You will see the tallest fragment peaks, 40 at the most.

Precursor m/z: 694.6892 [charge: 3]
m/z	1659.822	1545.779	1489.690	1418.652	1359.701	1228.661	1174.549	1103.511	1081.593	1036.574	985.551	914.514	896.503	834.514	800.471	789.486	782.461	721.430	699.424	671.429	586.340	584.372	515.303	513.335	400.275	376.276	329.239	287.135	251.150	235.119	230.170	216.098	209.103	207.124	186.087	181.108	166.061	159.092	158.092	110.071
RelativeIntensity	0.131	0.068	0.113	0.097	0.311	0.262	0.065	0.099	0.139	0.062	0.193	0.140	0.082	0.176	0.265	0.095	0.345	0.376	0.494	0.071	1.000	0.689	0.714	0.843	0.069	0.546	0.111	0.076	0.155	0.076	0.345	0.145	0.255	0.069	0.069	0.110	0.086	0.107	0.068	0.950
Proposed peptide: [+229.1629]-SK[+229.1629]DYEFMWNPHLG (0.60)
Measured neutral mass: 2081.046 Da
Interpreted peaks: 789.486 -> b3, 1081.593 -> b5, 1228.661 -> b6, 1359.701 -> b7, 1545.779 -> b8, 1659.822 -> b9, 110.071 -> imm. H, 159.092 -> imm. W, 230.170 -> whole tag

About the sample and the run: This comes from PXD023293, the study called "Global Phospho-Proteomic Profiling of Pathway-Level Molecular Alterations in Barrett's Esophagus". The origin of the sample is Homo sapiens. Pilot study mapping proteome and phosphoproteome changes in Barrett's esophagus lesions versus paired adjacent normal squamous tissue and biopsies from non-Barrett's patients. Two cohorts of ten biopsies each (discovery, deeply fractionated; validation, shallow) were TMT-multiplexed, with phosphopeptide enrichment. Sample conditions: material: esophageal biopsy; multiplexed: Barrett's esophagus, paired adjacent normal and non-Barrett's control biopsies. The digesting enzyme was trypsin. Acquired on Q Exactive HF-X. Fragments with a clear isotope pattern were recalculated as singly charged ions.